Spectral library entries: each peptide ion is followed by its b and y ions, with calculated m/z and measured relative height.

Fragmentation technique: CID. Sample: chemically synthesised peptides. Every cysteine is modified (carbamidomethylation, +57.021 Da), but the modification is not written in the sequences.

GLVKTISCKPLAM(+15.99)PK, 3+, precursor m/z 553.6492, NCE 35
171.113 ... 3 b2
196.104 ... 1 y3++
244.166 ... 6 y2
250.166 ... 1 b5++
270.181 ... 3 b3
288.165 ... 1 y5++
306.708 ... 1 b6++
336.691 ... 19 y6++
350.224 ... 1 b7++
391.201 ... 2 y3
398.276 ... 3 b4
430.239 ... 2 b8++
462.238 ... 8 y4
494.286 ... 4 b9++
499.324 ... 4 b5
524.270 ... 7 y9++
542.813 ... 10 b10++
575.322 ... 6 y5
580.812 ... 5 y10++
599.355 ... 4 b11++
612.408 ... 9 b6
631.336 ... 14 y11++
672.375 ... 100 y6
695.383 ... 27 y12++
699.440 ... 8 b7
708.391 ... 5 b13++
744.917 ... 19 y13++
756.917 ... 2 b14++
800.470 ... 3 y7
801.460 ... 1 y14++
859.471 ... 19 b8
960.501 ... 1 y8
987.566 ... 6 b9
1047.533 ... 1 y9
1084.618 ... 1 b10
1160.617 ... 1 y10
1197.702 ... 1 b11
1261.664 ... 1 y11
1268.740 ... 1 b12

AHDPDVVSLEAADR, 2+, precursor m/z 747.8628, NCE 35
209.103 ... 4 b2
290.146 ... 5 y2
324.130 ... 100 b3
361.183 ... 5 y3
381.193 ... 4 y7++
411.193 ... 1 b8++
421.183 ... 5 b4
432.220 ... 22 y4
480.261 ... 3 y9++
532.256 ... 2 b10++
536.210 ... 16 b5
561.263 ... 16 y5
586.301 ... 5 y11++
603.293 ... 4 b12++
635.278 ... 34 b6
674.347 ... 15 y6
712.344 ... 57 y13++
734.347 ... 27 b7
761.379 ... 34 y7
821.379 ... 5 b8
860.447 ... 34 y8
934.463 ... 7 b9
959.516 ... 12 y9
1063.505 ... 7 b10
1074.543 ... 4 y10
1134.543 ... 2 b11
1171.595 ... 80 y11
1205.580 ... 2 b12
1286.622 ... 31 y12
1423.681 ... 1 y13

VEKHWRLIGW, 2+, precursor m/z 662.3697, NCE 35
205.097 ... 4 y1
229.118 ... 2 b2
262.119 ... 6 y2
357.213 ... 6 b3
375.203 ... 3 y3
475.272 ... 6 b7++
484.267 ... 40 y7++
488.287 ... 3 y4
494.272 ... 3 b4
531.814 ... 100 b8++
548.314 ... 44 y8++
560.325 ... 26 b9++
612.835 ... 10 y9++
644.388 ... 46 y5
680.352 ... 7 b5
830.467 ... 47 y6
836.453 ... 9 b6
949.537 ... 8 b7
967.526 ... 69 y7
1062.621 ... 7 b8
1095.621 ... 5 y8
1119.642 ... 4 b9
1224.664 ... 1 y9